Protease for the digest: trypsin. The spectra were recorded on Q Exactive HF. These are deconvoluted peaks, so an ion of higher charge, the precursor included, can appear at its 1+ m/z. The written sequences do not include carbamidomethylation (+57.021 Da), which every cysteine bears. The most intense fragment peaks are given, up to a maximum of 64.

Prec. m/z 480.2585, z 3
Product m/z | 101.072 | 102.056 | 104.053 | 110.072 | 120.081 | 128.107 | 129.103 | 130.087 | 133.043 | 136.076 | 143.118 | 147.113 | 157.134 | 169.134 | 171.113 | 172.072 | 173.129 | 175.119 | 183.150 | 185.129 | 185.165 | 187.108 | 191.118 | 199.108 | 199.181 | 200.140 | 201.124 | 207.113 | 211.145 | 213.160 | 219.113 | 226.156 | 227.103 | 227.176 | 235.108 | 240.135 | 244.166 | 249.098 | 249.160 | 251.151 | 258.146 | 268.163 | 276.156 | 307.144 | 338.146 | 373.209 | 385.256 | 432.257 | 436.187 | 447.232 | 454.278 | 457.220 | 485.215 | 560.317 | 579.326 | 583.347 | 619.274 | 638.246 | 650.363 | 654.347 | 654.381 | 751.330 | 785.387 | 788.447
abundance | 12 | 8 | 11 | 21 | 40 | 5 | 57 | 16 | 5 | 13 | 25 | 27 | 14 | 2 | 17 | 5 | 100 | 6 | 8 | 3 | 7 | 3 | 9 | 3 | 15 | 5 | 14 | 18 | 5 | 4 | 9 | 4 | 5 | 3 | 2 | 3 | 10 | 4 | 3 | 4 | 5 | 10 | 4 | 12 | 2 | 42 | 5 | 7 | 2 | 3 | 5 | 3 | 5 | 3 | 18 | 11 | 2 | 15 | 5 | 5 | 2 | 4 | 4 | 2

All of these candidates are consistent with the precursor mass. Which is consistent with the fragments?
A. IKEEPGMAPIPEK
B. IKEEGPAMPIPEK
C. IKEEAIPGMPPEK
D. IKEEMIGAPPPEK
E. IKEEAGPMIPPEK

Answer: A
Ion types: b and y; matched: 8 for A, 6 for B, 4 for C, 4 for D and 5 for E.

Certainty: 0.99
Assigned peaks: 129.103 (y1-H2O); 373.209 (y3); 147.113 (y1); 130.087 (y1-NH3); 583.347 (y5); 104.053 (immonium M); 102.056 (immonium E); 654.347 (b6); 258.146 (y2-H2O); 276.156 (y2); 785.387 (b7); 187.108 (y3^2); 654.381 (y6)